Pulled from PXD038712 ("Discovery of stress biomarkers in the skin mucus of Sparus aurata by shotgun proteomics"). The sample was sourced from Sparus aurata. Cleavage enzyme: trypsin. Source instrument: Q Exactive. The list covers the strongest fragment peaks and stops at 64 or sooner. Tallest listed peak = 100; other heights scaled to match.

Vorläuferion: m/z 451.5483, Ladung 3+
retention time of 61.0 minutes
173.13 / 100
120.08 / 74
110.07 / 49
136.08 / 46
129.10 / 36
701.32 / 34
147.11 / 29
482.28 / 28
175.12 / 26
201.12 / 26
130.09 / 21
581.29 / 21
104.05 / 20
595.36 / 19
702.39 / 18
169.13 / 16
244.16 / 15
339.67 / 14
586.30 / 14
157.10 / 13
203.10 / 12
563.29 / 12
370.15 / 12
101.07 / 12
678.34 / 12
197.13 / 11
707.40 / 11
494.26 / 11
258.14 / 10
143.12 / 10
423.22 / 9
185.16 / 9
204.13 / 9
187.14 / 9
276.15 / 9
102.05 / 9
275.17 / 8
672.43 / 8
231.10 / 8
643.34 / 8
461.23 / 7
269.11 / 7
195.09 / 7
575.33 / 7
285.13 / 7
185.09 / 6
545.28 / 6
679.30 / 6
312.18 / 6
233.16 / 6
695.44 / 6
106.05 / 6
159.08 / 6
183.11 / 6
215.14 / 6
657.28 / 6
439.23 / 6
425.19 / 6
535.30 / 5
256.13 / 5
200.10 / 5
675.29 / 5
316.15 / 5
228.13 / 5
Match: TMHFGTPSAFEK (0.99)
PTMs: none; Formula: C61H89N15O18S; Intensity explained: 37%; Order not fixed by the main ion series: T1-H3, F4-T6
Fragment assignments: 147.11 = y1; 276.15 = y2; 423.22 = y3; 494.26 = y4; 581.29 = y5; 678.34 = y6; 339.67 = y6^2; 370.15 = b3; 675.29 = b6; 129.10 = y1-H2O; 130.09 = y1-NH3; 258.14 = y2-H2O; 657.28 = b6-H2O; 256.13 = GTP internal; 102.05 = Imm-E; 104.05 = Imm-M; 110.07 = Imm-H; 120.08 = Imm-F